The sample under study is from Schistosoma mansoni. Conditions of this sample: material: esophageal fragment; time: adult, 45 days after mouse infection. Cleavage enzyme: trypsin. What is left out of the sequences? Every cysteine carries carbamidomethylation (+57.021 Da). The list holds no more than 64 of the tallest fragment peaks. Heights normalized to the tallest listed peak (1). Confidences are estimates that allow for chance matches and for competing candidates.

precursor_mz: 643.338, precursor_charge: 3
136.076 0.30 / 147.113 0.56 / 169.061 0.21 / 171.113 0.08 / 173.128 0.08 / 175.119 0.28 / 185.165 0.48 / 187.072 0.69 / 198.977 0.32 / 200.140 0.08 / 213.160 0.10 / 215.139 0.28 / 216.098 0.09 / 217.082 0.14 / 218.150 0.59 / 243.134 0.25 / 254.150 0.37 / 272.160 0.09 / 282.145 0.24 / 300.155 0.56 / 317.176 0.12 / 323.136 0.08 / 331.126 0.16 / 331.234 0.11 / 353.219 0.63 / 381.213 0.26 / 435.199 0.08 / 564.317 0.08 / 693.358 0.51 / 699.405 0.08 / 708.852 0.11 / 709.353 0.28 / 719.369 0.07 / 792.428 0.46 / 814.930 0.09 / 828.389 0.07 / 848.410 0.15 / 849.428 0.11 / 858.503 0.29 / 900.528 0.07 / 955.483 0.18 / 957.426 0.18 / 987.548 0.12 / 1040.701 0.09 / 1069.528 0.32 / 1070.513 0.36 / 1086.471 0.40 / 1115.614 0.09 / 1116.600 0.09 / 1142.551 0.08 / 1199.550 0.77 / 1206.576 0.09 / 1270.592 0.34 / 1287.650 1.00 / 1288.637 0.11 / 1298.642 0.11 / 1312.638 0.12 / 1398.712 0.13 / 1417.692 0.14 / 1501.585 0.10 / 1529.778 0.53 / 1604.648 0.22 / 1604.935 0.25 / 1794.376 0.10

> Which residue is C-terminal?
K, that is, lysine.

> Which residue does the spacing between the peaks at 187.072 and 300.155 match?
Here the gap is 113.083, a match for leucine or isoleucine (L/I) with its residue mass of 113.084.

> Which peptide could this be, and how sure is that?
  EGLVIEGDQEIREEIAK - 0.99

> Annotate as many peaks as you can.
147.113 = y1, 169.061 = b2-H2O, 187.072 = b2, 200.140 = y2-H2O, 218.150 = y2, 272.160 = a3, 282.145 = b3-H2O, 300.155 = b3, 331.234 = y3, 381.213 = b4-H2O, 708.852 = y12²⁺, 814.930 = y14²⁺, 858.503 = y7, 987.548 = y8, 1115.614 = y9, 1287.650 = y11, 1529.778 = y13

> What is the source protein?
Putative heat shock protein (G4VJ99), residues 441 to 457; the same sequence is also encoded elsewhere (other genes: 1).

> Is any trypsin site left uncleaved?
Number missed: 1, directly after R12.